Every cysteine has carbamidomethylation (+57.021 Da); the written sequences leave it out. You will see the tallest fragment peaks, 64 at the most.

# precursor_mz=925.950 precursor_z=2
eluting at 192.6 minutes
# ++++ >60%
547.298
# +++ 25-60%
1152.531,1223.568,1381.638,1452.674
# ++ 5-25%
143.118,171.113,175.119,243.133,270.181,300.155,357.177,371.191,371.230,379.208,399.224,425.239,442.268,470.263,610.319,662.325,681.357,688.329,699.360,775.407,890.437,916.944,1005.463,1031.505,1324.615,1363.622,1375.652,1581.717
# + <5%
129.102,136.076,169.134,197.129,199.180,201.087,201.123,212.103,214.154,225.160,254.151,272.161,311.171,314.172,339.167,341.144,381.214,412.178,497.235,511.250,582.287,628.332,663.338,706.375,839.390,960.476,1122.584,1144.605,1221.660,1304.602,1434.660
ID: VGIEAGTAFDDLDPAGFR 99%
Mods: none
Intensity explained: 81%
Bond coverage: 13 of 17
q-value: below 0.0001
Stretches of unproven order: V1-I3, P14-A15, G16-F17
Assigned peaks: a2+ 129.102; int GI-CO 143.118; int GI 171.113; y1+ 175.119; int EA 201.087; int IE 243.133; b3+ 270.181; int GIE 300.155; int IEA 314.172; int DPAG 341.144; int GIEA 371.191; a4+ 371.230; y3+ 379.208; b4-H2O+ 381.214; b4+ 399.224; a5+ 442.268; b5+ 470.263; y5+ 547.298; b7-H2O+ 610.319; b7+ 628.332; y6+ 662.325; b8-H2O+ 681.357; b8+ 699.360; y7+ 775.407; y16-NH3++ 839.390; y8+ 890.437; prec-H2O++ 916.944; y9+ 1005.463; y10+ 1152.531; y11+ 1223.568; b13+ 1304.602; y12+ 1324.615; y13-H2O+ 1363.622; y13+ 1381.638; y14-H2O+ 1434.660; y14+ 1452.674; y15+ 1581.717

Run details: Sample details: organism: Synechococcus; treatment: uninfected. Proteins were proteolysed with trypsin. Instrument: Q Exactive (fragmentation by HCD).